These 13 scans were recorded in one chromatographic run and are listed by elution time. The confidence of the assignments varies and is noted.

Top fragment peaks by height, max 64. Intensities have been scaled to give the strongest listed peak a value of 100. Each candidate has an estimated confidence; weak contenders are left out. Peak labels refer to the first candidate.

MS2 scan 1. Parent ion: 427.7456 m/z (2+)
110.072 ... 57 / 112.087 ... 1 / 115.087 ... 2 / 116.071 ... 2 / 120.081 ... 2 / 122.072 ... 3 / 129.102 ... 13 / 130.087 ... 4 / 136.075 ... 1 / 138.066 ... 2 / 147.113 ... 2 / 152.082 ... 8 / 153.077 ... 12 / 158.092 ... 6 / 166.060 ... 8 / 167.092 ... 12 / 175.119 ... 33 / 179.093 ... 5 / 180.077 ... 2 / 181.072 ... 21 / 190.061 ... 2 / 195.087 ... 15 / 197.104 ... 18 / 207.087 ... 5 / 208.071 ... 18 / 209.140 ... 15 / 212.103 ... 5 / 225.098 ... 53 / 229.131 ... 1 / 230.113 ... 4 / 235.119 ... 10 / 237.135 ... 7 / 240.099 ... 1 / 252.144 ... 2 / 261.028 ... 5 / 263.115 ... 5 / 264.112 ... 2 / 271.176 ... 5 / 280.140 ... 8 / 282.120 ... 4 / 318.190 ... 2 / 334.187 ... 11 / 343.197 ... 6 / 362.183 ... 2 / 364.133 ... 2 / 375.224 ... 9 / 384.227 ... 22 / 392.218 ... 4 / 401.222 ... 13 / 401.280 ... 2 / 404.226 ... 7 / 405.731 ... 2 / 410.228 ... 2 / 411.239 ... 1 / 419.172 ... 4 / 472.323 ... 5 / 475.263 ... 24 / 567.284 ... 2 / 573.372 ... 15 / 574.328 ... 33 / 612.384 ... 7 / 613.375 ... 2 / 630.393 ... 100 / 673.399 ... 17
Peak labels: no assignments
Sequence: unknown

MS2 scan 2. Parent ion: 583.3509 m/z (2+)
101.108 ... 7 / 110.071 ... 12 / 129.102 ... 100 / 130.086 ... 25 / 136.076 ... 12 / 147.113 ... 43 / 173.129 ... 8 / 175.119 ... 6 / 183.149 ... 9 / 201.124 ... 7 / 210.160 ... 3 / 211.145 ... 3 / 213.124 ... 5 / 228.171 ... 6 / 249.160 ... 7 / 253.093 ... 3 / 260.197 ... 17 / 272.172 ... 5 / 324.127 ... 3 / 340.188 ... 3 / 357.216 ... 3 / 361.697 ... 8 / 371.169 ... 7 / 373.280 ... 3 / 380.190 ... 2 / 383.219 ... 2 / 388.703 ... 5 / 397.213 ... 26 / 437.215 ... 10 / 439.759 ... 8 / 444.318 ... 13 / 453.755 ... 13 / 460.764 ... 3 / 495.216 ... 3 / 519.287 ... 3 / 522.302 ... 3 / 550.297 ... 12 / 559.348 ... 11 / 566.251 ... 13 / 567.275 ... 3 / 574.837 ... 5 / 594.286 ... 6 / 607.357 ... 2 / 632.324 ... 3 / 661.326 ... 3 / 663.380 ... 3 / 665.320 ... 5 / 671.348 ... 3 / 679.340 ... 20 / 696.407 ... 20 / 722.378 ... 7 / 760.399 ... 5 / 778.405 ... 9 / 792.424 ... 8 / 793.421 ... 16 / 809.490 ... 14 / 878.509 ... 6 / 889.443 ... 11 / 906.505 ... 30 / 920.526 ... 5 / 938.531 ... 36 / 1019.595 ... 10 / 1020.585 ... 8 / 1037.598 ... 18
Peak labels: no assignments
Sequence: unassigned

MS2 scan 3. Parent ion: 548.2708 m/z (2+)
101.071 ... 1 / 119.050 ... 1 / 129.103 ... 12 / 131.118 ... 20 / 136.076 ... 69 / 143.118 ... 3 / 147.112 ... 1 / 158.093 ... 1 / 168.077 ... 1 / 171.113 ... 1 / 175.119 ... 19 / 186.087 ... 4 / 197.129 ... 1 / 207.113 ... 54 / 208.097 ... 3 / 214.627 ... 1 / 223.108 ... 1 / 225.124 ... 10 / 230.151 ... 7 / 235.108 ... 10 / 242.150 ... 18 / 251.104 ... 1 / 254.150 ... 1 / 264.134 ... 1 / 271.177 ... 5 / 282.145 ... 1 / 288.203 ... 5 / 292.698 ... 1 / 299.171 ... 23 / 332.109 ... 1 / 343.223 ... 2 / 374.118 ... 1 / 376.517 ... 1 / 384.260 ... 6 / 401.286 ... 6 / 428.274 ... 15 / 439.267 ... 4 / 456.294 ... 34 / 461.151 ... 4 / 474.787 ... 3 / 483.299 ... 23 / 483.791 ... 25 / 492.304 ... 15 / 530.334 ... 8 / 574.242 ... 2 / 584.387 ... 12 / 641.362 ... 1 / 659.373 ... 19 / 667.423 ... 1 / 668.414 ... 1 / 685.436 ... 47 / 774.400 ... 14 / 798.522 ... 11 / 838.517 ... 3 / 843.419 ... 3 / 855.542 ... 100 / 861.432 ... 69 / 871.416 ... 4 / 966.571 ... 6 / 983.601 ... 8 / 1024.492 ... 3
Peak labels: no assignments
Sequence: no confident match

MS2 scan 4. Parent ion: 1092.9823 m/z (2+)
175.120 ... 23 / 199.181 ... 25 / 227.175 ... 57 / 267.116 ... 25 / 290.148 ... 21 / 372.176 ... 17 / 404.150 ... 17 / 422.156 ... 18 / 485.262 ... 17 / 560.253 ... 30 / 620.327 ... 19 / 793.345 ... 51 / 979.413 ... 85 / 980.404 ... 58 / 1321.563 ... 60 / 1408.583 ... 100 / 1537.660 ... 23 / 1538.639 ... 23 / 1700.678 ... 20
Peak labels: no assignments
Sequence: unidentified

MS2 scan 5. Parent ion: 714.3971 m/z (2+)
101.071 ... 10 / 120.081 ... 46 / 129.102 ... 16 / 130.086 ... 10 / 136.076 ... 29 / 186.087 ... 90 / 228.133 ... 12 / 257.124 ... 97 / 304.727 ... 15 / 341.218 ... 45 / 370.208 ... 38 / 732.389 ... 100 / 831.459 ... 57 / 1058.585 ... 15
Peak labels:
129.102 y1-18
130.086 y1-17
186.087 b2
228.133 int. LN
257.124 b3
341.218 int. LNI
370.208 b4
732.389 y8
831.459 y9
1058.585 y11
Sequence: (carb)-AAALNIVPTSTGAAK [uncertain]

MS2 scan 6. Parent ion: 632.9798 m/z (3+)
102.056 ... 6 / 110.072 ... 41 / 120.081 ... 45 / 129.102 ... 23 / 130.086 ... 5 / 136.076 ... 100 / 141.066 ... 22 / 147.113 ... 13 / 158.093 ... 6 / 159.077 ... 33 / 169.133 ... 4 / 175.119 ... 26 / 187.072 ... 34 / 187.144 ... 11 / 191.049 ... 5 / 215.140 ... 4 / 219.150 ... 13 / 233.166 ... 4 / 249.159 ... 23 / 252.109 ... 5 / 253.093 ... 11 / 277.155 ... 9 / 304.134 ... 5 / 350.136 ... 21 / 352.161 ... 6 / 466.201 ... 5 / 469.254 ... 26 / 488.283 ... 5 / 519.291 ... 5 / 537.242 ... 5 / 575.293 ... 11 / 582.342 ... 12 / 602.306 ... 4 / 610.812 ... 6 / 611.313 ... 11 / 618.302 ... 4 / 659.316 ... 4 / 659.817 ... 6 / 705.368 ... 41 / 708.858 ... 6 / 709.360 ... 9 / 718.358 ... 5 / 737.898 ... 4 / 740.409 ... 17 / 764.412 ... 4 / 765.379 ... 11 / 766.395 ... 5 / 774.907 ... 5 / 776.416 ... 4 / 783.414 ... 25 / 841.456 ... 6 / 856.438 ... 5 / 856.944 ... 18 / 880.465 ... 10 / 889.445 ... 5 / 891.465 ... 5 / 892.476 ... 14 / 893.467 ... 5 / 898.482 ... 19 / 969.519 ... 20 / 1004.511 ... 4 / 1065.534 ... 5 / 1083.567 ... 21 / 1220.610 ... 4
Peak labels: no assignments
Sequence: none found

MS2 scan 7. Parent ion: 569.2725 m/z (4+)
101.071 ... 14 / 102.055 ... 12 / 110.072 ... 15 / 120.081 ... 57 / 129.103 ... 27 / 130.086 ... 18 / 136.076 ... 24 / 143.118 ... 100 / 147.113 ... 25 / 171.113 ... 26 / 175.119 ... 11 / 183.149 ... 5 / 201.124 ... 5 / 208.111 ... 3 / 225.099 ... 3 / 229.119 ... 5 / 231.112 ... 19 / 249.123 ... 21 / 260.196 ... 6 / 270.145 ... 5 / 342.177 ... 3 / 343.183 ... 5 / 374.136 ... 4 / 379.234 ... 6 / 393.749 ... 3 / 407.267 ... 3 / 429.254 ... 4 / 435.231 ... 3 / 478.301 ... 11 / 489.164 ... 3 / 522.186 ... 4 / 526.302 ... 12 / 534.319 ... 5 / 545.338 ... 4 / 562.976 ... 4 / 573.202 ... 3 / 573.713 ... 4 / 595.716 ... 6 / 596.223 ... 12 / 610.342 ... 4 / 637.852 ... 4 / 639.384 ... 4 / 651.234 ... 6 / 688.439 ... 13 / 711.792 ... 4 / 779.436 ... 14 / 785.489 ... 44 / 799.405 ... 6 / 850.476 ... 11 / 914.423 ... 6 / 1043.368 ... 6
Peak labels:
102.055 E immonium
110.072 H immonium
120.081 F immonium
129.103 y1-18
130.086 y1-17
136.076 Y immonium
143.118 a2
147.113 y1
171.113 b2
201.124 int. VE-28
229.119 int. VE
260.196 y2
379.234 int. PPIA
407.267 y3
478.301 y4
526.302 y9^2+
639.384 int. PPIAFI
688.439 y6
785.489 y7
914.423 y15^2+
Sequence: AVEFDSYC(cam)HNHQ(deam)PPIAFIK [uncertain] / AVEFDSYC(cam)HN(deam)HQPPIAFIK [uncertain]

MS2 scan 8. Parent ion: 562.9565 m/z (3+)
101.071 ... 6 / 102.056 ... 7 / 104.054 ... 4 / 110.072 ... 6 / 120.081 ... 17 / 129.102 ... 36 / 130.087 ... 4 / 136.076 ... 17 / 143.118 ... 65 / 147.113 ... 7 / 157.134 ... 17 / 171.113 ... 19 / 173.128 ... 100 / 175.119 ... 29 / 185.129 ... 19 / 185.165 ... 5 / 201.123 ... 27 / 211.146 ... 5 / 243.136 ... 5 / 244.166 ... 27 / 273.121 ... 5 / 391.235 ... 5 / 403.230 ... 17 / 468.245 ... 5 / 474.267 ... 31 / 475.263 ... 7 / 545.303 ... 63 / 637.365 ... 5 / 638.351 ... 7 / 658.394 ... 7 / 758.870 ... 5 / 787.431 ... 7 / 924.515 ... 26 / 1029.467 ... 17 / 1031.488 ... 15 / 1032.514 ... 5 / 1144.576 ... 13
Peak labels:
102.056 E immonium
143.118 a2
157.134 int. IA-28
171.113 b2
175.119 y1
185.129 int. IA
243.136 int. Q(deam)I
273.121 y2-17
403.230 y3
474.267 y4
545.303 y5
638.351 b6-18
658.394 y6
758.870 y13^2+
787.431 y7
1029.467 b9
1031.488 y9
1144.576 y10
Sequence: AVEDKLDEQ(deam)IAALDR [secure]
Calculated mass: 1685.8472 Da | Residues the ladder does not order: A1-V2, E3-K5, D7-E8, L13-D14

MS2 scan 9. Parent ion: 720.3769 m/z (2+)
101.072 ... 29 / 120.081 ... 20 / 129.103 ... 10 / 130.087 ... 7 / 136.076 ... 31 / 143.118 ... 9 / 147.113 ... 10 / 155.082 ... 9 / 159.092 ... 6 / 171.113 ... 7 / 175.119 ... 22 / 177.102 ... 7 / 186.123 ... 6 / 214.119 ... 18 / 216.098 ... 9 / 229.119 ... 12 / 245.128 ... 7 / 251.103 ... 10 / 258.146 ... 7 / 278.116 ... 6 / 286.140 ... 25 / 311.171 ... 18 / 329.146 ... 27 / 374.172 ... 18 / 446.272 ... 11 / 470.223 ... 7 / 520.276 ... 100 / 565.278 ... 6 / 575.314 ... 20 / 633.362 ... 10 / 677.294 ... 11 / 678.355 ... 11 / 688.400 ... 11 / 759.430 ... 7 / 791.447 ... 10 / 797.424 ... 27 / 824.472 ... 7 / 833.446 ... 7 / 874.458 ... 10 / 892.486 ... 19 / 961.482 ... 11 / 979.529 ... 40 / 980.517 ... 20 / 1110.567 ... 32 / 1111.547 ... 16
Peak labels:
101.072 Q immonium
120.081 F immonium
175.119 y1
311.171 b3-18
565.278 y4
678.355 y5
791.447 y6
874.458 b8
892.486 y7
979.529 y8
1110.567 y9
Sequence: LSQMSTILNFER selected as M+1 [secure]
Calculated mass: 1437.7286 Da | Residues the ladder does not order: L1-Q3, N9-E11

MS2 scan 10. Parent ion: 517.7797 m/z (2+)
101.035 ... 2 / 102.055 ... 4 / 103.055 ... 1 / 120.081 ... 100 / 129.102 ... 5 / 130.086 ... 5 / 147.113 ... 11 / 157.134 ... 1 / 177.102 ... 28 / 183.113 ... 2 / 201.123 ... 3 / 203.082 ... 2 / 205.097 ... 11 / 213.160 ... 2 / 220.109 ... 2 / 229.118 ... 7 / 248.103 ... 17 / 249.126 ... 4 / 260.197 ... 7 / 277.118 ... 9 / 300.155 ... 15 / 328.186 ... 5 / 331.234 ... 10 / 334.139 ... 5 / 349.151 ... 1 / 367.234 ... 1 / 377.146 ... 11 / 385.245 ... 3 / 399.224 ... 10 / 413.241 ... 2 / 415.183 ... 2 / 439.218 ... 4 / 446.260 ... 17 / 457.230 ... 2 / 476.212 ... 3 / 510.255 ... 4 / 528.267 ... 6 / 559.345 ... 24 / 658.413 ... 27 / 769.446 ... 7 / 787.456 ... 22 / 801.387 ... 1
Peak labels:
101.035 b1
102.055 E immonium
120.081 F immonium
129.102 y1-18
130.086 y1-17
147.113 y1
201.123 int. EV-28
213.160 int. VI
220.109 a2
229.118 int. EV
248.103 b2
260.197 y2
277.118 int. FE
300.155 int. IDA
328.186 int. VID
331.234 y3
349.151 a3
377.146 b3
399.224 int. VIDA
413.241 int. IDAI
446.260 y4
457.230 int. EVID
476.212 b4
559.345 y5
658.413 y6
769.446 y7-18
787.456 y7
Sequence: (carb)-GFEVIDAIK [favoured]

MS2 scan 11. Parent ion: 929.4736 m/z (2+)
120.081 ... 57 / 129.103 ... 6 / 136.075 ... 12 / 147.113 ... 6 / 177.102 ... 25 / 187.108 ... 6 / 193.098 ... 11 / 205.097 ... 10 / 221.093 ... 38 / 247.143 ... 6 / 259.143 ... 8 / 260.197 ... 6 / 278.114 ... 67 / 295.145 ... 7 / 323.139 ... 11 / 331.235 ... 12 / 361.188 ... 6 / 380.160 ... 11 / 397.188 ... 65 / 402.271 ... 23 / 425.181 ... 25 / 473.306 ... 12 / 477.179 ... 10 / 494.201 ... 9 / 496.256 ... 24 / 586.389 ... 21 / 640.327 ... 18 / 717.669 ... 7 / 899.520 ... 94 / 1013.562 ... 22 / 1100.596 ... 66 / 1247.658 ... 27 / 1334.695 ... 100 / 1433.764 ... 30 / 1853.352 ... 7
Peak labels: no assignments
Sequence: unidentified

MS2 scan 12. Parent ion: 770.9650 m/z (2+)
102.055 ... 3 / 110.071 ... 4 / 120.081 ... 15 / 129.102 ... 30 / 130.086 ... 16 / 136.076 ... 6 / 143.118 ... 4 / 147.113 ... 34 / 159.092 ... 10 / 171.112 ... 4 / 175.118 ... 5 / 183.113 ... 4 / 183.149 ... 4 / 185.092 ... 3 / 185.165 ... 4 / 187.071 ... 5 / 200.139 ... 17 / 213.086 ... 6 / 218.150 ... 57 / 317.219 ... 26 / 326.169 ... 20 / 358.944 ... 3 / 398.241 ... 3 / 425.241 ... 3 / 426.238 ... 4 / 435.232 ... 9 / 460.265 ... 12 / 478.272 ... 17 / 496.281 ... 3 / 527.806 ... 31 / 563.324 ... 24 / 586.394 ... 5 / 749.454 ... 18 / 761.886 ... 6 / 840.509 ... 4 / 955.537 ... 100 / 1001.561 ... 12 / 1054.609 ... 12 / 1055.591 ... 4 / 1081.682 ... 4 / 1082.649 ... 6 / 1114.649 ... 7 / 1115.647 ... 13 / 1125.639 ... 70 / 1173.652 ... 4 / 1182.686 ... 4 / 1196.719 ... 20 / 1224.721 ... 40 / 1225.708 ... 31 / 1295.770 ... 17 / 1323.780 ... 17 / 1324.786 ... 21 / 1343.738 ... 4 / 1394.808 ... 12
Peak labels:
120.081 F immonium
129.102 y1-18
130.086 y1-17
143.118 int. VA-28
147.113 y1
171.112 int. VA
187.071 int. AD
200.139 y2-18
218.150 y2
317.219 y3
460.265 b3
478.272 b8^2+
527.806 b9^2+
563.324 b10^2+
586.394 y6
840.509 b7
955.537 b8
1054.609 b9
1125.639 b10
1196.719 a11
1224.721 b11
1323.780 b12
1324.786 b12 isotope
1394.808 b13
Sequence: (carb)-FLRPLVADVAVVAK [uncertain]

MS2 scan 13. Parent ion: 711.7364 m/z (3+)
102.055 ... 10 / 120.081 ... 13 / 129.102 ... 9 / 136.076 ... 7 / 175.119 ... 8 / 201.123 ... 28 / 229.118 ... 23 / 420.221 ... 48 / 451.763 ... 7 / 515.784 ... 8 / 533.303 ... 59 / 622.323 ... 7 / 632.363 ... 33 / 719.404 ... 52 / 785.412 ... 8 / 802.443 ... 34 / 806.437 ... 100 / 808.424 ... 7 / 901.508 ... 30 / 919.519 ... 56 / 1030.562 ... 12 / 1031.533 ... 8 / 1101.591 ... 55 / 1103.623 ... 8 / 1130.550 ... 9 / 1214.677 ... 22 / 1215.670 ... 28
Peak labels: no assignments
Sequence: none found

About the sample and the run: Digested with trypsin. These spectra were measured on Q Exactive.